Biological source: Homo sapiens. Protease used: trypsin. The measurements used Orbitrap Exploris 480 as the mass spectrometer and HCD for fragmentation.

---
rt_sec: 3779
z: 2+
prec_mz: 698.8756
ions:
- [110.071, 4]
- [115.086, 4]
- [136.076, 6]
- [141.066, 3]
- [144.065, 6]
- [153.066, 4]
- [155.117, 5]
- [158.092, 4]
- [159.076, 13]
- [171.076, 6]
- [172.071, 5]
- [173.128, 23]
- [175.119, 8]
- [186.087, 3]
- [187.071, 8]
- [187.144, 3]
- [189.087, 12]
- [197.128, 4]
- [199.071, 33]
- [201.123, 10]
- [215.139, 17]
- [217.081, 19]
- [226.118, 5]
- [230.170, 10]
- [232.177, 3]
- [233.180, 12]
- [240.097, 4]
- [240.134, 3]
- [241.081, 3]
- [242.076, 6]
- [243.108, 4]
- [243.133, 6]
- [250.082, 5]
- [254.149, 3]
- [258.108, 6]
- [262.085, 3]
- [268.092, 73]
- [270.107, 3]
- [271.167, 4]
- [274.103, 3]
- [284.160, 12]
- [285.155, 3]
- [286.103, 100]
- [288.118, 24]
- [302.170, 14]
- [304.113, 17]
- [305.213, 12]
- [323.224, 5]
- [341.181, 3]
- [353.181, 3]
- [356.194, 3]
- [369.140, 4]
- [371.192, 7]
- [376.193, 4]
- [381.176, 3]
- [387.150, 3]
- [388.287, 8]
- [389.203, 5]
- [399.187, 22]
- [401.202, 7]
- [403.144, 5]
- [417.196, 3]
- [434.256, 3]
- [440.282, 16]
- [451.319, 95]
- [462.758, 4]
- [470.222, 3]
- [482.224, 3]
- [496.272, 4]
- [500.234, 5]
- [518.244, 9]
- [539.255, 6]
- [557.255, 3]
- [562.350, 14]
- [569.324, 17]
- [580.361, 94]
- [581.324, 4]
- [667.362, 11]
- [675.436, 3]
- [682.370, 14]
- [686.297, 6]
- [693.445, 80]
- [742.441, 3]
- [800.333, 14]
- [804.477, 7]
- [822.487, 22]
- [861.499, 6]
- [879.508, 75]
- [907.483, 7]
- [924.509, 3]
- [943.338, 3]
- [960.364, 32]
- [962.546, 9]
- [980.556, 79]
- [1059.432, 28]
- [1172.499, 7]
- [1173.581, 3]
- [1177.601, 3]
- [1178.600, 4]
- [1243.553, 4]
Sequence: DTSITGELEK(+304.21) [almost certain, 99%]
Molecular formula: C53[13C]7H102N12[15N]2O23
Calculated mass: 1395.7418 Da
Matched intensity: 66%
Backbone bonds with an ion: 8 of 9
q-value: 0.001
From protein: Myosin-11 (MYH11, P35749)
Residues: 207-216
Protein's organism: Homo sapiens
Measured neutral mass: 1395.737 Da
Order not fixed by the main ion series: D1-T2
Assignments: [(141.07, "int(TG-H2O)"), (159.08, "int(TG)"), (173.13, "int(SI-CO)"), (187.07, "int(GE)"), (187.14, "int(IT-CO)"), (189.09, "a2"), (197.13, "int(IT-H2O)"), (199.07, "b2-H2O"), (201.12, "int(SI)"), (215.14, "int(IT)"), (217.08, "b2"), (243.13, "int(EL)"), (270.11, "int(TGE-H2O)"), (284.16, "int(TSI-H2O)"), (286.10, "b3-H2O"), (288.12, "int(TGE)"), (302.17, "int(TSI)"), (304.11, "b3"), (305.21, "cleaved tag"), (389.20, "a4"), (399.19, "b4-H2O"), (401.20, "int(ITGE)"), (417.20, "b4"), (451.32, "y1"), (500.23, "b5-H2O"), (518.24, "b5"), (557.26, "b6-H2O"), (562.35, "y2-H2O"), (580.36, "y2"), (675.44, "y3-H2O"), (686.30, "b7-H2O"), (693.45, "y3"), (804.48, "y4-H2O"), (822.49, "y4"), (861.50, "y5-H2O"), (879.51, "y5"), (962.55, "y6-H2O"), (980.56, "y6")]